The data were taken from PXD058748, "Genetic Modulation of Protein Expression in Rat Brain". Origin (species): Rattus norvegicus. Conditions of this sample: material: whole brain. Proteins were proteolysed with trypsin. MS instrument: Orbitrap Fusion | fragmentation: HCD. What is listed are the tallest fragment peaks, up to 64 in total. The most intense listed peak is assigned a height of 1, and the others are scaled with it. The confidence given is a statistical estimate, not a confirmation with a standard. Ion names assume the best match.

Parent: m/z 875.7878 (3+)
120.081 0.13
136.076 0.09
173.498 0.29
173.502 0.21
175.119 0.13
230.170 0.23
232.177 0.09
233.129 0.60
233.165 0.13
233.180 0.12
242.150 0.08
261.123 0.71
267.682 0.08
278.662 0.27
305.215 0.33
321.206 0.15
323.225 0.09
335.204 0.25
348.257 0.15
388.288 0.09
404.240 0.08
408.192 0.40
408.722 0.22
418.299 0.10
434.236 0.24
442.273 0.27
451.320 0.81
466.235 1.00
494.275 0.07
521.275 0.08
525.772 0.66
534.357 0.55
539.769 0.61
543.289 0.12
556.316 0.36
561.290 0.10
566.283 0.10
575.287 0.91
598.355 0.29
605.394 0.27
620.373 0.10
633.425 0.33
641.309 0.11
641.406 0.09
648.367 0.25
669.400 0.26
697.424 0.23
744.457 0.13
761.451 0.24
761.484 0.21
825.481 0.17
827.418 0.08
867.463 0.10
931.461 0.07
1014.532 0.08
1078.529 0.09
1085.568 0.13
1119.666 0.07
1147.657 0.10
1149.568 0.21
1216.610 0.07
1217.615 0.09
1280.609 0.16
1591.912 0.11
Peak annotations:
* 451.320 = y1
* 598.355 = y2
* 697.424 = y3
* 825.481 = y4
* 442.273 = b1
* 556.316 = b2
* 278.662 = b2²⁺
* 669.400 = b3
* 335.204 = b3²⁺
* 408.722 = b4²⁺
* 931.461 = b5
* 466.235 = b5²⁺
* 1078.529 = b6
* 539.769 = b6²⁺
* 1149.568 = b7
* 575.287 = b7²⁺
* 1280.609 = b8
* 534.357 = y2-CH4SO
* 633.425 = y3-CH4SO
* 761.484 = y4-CH4SO
* 867.463 = b5-CH4SO
* 1014.532 = b6-CH4SO
* 1085.568 = b7-CH4SO
* 566.283 = b7-H2O²⁺
* 1216.610 = b8-CH4SO
* 641.406 = a3
* 233.129 = int. PY-CO
* 242.150 = int. IQ
* 261.123 = int. PY
* 408.192 = int. PYF
* 521.275 = int. PYFI
* 120.081 = immonium F
* 136.076 = immonium Y
* 305.215 = whole tag
* 1217.615 = b8-CH4SO M+1
Putative peptide: (tmtpro)-HNIM(ox)DFAMPYFIQVM(ox)K(tmtpro), 99%
Modified residues: a TMTpro tag on the N-terminus, oxidation on M4, oxidation on M15 and a TMTpro tag on K16; Chemical formula: C108[13C]14H187N23[15N]4O30S3; Calculated monoisotopic mass: 2624.3450 Da; Cleavages seen: 12 of 15; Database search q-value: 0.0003; From protein: Clathrin heavy chain 1 (Cltc, P11442); Neutral mass: 2624.342 Da